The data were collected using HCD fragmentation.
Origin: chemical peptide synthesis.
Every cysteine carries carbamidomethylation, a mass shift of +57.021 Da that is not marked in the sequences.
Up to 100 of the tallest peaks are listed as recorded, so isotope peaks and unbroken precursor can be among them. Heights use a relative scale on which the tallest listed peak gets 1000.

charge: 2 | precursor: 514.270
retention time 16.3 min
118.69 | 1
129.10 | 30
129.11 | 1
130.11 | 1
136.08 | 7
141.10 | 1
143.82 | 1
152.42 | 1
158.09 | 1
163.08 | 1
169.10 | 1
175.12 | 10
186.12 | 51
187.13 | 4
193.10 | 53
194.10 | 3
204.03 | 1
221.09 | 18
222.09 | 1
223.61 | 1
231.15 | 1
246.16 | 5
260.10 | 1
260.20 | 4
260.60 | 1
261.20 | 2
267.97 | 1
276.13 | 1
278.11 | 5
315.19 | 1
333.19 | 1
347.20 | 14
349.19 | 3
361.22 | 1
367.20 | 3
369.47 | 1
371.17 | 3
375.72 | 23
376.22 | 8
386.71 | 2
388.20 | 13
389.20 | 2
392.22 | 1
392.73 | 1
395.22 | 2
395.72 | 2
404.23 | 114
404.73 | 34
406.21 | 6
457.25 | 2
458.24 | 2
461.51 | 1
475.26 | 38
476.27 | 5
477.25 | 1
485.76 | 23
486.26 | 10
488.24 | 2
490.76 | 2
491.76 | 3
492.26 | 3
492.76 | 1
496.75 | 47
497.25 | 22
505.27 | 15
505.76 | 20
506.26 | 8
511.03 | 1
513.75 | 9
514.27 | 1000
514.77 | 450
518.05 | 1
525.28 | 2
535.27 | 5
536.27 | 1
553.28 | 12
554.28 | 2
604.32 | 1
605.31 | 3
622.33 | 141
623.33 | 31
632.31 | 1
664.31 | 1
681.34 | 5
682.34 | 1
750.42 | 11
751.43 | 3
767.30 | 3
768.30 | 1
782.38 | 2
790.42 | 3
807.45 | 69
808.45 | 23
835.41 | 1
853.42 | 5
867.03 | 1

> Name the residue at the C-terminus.
Arginine, R.

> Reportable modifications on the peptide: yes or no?
No modification to report.

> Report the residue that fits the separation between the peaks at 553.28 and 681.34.
With a residue mass of 128.06, glutamine (Q) matches the gap of 128.06.

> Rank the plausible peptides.
GYGKFQTAR
Probability correct: 99%

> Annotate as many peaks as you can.
175.12 = y(1), 246.16 = y(2), 347.20 = y(3), 475.26 = y(4), 622.33 = y(5), 750.42 = y(6), 375.72 = y(6)++, 807.45 = y(7), 404.23 = y(7)++, 485.76 = y(8)++, 221.09 = b(2), 278.11 = b(3), 406.21 = b(4), 553.28 = b(5), 681.34 = b(6), 782.38 = b(7), 853.42 = b(8), 158.09 = y(1)-NH3, 457.25 = y(4)-H2O, 458.24 = y(4)-NH3, 604.32 = y(5)-H2O, 605.31 = y(5)-NH3, 367.20 = y(6)-NH3++, 790.42 = y(7)-NH3, 395.22 = y(7)-H2O++, 395.72 = y(7)-NH3++, 260.10 = b(3)-H2O, 388.20 = b(4)-H2O, 535.27 = b(5)-H2O, 664.31 = b(6)-NH3, 835.41 = b(8)-H2O, 193.10 = a(2), 525.28 = a(5), 505.27 = precursor-H2O++, 505.76 = precursor-NH3++, 514.27 = precursor++, 186.12 = int GK, 276.13 = int FQ, 333.19 = int GKF, 349.19 = int YGK, 129.11 = R immonium, 136.08 = Y immonium, 187.13 = int GK iso1, 194.10 = a(2) iso1, 222.09 = b(2) iso1, 376.22 = y(6)++ iso1, 389.20 = b(4)-H2O iso1, 404.73 = y(7)++ iso1, 476.27 = y(4) iso1, 486.26 = y(8)++ iso1, 506.26 = precursor-NH3++ iso1, 514.77 = precursor++ iso1, 536.27 = b(5)-H2O iso1, 554.28 = b(5) iso1, 623.33 = y(5) iso1, 682.34 = b(6) iso1, 751.43 = y(6) iso1, 808.45 = y(7) iso1

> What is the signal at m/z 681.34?
The peak at m/z 681.34 belongs to b(6), i.e. the first 6 residues (GYGKFQ), charge 1+.